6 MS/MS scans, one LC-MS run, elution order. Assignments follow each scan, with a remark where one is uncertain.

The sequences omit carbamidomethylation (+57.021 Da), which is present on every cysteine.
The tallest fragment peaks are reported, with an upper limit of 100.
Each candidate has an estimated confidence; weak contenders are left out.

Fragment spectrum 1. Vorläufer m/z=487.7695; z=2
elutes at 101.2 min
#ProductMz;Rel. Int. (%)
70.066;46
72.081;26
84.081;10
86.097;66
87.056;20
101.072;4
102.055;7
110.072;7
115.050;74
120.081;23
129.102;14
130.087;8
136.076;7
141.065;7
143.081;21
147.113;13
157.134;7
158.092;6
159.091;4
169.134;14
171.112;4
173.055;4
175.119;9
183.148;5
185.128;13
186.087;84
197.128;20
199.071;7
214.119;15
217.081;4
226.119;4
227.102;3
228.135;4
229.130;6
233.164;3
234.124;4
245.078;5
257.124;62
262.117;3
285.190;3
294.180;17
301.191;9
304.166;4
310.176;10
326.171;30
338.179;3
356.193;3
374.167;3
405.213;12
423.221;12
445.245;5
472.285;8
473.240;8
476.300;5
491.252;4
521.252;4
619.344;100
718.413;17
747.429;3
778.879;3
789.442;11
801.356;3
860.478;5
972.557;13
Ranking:
1. (carb)-AAAVPVEFK [0.85]
Backbone bonds with an ion: 7 of 8 | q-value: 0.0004 | Source protein: Isocitrate dehydrogenase [NAD] subunit beta, mitochondrial (Idh3B, Q68FX0)
Identified fragments: y(5) (619.344), b(2) (186.087), b(1) (115.050), b(3) (257.124), imm. P (70.066), internal PVE (326.171), imm. V (72.081), imm. F (120.081), internal AA (143.081), a(1) (87.056), internal VP (197.128), y(2) (294.180), y(6) (718.413), internal VP-CO (169.134), y(1)-H2O (129.102), y(1) (147.113), y(3)-H2O (405.213), y(3) (423.221), y(7) (789.442), imm. K-NH3 (84.081), y(5)²⁺ (310.176), internal PVEF (473.240), y(1)-NH3 (130.087), imm. E (102.055), a(3) (229.130), a(2) (158.092), y(8) (860.478), internal AV (171.112), b(4) (356.193), b(4)-H2O (338.179)

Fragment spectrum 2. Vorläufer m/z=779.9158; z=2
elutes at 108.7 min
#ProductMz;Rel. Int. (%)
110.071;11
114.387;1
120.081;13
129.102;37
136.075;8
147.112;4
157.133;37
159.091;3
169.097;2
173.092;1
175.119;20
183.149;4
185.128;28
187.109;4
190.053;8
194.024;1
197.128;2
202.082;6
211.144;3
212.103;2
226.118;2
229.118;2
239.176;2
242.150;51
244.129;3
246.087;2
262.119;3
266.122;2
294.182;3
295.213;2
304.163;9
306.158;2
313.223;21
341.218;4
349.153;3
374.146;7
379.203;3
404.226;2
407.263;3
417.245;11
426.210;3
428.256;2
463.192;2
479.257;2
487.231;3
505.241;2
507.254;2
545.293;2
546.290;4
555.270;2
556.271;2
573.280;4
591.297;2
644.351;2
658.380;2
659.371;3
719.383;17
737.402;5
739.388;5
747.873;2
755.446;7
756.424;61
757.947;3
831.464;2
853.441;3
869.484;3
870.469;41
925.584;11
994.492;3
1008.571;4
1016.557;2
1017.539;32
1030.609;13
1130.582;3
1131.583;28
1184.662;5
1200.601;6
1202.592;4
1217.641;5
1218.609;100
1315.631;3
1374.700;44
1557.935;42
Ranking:
1. AIGVSNFNPLQ(deam)IER [0.99]
Backbone bonds with an ion: 12 of 13 | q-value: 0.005
Identified fragments: y(10) (1218.609), y(6) (756.424), b(3) (242.150), y(12) (1374.700), y(7) (870.469), a(2) (157.133), y(8) (1017.539), b(2) (185.128), y(9) (1131.583), a(4) (313.223), y(1) (175.119), imm. F (120.081), y(3) (417.245), y(2) (304.163), y(10)-H2O (1200.601), internal SN (202.082), y(6)-NH3 (739.388), internal VS (187.109), b(4) (341.218), internal PL-CO (183.149), y(4) (546.290), internal GVS (244.129), y(7)-NH3 (853.441), internal NF (262.119), internal PL (211.144), internal SNF (349.153), y(5) (659.371), internal SNFN (463.192), internal GVS-H2O (226.118), b(5) (428.256), internal NP (212.103), internal VS-H2O (169.097)

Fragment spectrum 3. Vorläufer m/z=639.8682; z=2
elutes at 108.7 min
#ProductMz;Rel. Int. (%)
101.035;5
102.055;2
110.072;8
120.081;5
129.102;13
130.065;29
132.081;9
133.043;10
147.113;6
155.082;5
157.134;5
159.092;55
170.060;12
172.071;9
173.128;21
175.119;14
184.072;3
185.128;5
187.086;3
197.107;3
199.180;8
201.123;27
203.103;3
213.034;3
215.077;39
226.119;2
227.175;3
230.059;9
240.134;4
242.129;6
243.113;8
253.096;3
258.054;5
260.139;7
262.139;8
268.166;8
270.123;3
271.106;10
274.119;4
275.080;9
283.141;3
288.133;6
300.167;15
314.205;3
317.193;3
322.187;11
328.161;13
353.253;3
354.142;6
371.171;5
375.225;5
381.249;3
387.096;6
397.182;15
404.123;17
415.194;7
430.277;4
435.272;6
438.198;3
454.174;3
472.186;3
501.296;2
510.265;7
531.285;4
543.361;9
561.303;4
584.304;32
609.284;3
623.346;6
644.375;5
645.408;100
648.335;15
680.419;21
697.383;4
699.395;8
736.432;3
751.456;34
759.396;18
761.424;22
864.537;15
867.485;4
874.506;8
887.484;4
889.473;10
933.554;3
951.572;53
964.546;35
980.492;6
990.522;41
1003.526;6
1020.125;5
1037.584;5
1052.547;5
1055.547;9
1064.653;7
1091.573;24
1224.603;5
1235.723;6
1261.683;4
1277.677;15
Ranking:
1. (carb)-GNISIAHLLAAR [0.80]
Identified fragments: y(9) (951.572), b(2) (215.077), y(7) (751.456), y(6) (680.419), y(8) (864.537), a(3) (300.167), b(4)-H2O (397.182), y(1) (175.119), b(3) (328.161), internal IAH (322.187), y(5) (543.361), imm. H (110.072), b(5)-H2O (510.265), y(10) (1064.653), b(4) (415.194), internal IAHL (435.272), b(1) (101.035), y(4) (430.277), y(9)-H2O (933.554), y(3) (317.193), internal ISI (314.205)

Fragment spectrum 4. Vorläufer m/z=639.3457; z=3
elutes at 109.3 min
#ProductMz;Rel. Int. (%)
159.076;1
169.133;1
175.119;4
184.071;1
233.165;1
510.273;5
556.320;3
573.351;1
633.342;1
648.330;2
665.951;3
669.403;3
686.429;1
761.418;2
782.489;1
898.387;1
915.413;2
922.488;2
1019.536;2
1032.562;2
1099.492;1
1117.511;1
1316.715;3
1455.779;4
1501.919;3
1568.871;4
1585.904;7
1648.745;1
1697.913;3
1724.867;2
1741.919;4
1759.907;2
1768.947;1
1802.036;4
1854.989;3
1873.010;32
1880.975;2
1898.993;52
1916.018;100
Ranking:
1. (carb)-SAEIRDAETTLLELRR [0.40]
Identified fragments: parent (1916.018), y(13) (1585.904), y(1) (175.119), b(15) (1741.919), y(13)-NH3 (1568.871), y(12)-NH3 (1455.779), y(14)-NH3 (1697.913), y(5)-NH3 (669.403), y(11) (1316.715), y(4)-NH3 (556.320), b(8) (915.413), b(15)-NH3 (1724.867), y(15)-NH3 (1768.947), b(10)-H2O (1099.492), y(4) (573.351), b(10) (1117.511), b(2)-H2O (184.071), y(6)-NH3 (782.489), parent-H2O³⁺ (633.342), y(5) (686.429), b(8)-NH3 (898.387)

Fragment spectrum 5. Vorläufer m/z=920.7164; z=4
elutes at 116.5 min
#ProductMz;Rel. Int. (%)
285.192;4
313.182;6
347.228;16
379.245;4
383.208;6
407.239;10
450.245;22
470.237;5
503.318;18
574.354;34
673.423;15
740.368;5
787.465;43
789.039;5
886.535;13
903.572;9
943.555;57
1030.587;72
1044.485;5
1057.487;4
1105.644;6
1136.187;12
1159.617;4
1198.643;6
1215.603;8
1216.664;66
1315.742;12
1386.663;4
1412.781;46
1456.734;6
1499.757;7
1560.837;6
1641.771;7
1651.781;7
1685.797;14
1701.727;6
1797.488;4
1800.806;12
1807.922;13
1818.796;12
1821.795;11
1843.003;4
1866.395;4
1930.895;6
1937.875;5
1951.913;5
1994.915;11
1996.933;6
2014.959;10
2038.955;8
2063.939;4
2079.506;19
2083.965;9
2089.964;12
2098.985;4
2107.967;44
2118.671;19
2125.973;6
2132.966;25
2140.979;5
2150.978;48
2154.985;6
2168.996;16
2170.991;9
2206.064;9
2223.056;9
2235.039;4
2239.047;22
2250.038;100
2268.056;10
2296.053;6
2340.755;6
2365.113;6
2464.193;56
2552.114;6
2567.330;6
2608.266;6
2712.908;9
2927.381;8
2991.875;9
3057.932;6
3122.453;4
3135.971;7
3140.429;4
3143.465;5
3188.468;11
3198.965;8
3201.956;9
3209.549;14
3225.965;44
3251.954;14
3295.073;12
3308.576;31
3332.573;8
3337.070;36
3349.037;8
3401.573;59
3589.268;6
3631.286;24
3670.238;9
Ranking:
1. (carb)-LGVHPLSCHGWVLGEHGDSSVPVWSGVNVAGVSLK [0.80]
Identified fragments: b(21)-H2O (2250.038), y(11) (1030.587), y(12) (1216.664), y(10) (943.555), b(23) (2464.193), b(20)-H2O (2150.978), y(14) (1412.781), y(8) (787.465), y(6) (574.354), b(4) (450.245), y(5) (503.318), y(3) (347.228), b(20) (2168.996), y(7) (673.423), b(15) (1685.797), y(9) (886.535), y(13) (1315.742), b(18) (1994.915), b(21) (2268.056), b(13) (1499.757), y(12)-H2O (1198.643), internal PVW (383.208), b(3) (313.182), b(22) (2365.113), internal PVWS (470.237), b(22)³⁺ (789.039), b(19)-H2O (2063.939), b(12) (1386.663), a(3) (285.192)

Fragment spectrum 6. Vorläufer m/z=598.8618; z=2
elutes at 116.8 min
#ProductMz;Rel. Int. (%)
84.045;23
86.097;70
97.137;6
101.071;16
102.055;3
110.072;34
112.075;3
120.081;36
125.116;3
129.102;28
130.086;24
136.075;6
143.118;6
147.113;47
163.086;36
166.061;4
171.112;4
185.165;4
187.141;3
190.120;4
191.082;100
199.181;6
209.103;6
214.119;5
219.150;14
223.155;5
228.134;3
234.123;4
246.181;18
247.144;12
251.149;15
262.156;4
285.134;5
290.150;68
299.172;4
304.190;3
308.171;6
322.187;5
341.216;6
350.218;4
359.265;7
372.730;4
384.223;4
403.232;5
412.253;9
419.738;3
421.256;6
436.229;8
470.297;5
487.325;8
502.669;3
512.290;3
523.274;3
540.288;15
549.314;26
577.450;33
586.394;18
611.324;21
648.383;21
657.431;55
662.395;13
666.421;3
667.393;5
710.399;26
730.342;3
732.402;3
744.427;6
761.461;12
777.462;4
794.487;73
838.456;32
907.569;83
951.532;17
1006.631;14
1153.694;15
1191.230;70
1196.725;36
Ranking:
1. (carb)-FVLHAVQLVK [0.90]
Backbone bonds with an ion: 9 of 9 | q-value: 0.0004 | Source protein: Tripeptidyl-peptidase 2 (Tpp2, Q64560)
Identified fragments: b(1) (191.082), y(8) (907.569), y(7) (794.487), imm. L/I (86.097), b(2) (290.150), y(6) (657.431), y(1) (147.113), a(1) (163.086), imm. F (120.081), imm. H (110.072), b(7) (838.456), y(1)-H2O (129.102), b(6) (710.399), y(1)-NH3 (130.086), imm. Q-NH3 (84.045), b(5) (611.324), y(2) (246.181), y(5) (586.394), b(8) (951.532), imm. Q (101.071), b(4) (540.288), internal LH (251.149), y(9) (1006.631), internal AVQL (412.253), internal HAVQ (436.229), y(4) (487.325), y(3) (359.265), internal AV-CO (143.118), internal HAV (308.171), internal VLHA (421.256), internal HA (209.103), internal VQL (341.216), internal LH-CO (223.155), b(3) (403.232), internal LHA (322.187), y(4)-NH3 (470.297), a(2) (262.156), internal AVQ (299.172), internal AV (171.112), y(7)-NH3 (777.462), internal VLH (350.218), internal VQ (228.134), b(7)²⁺ (419.738)

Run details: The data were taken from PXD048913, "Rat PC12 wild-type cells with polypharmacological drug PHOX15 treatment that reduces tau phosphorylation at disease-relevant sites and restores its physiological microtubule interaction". Sample: Rattus norvegicus. Proteolysis was carried out with trypsin. Mass spectrometer used: Q Exactive.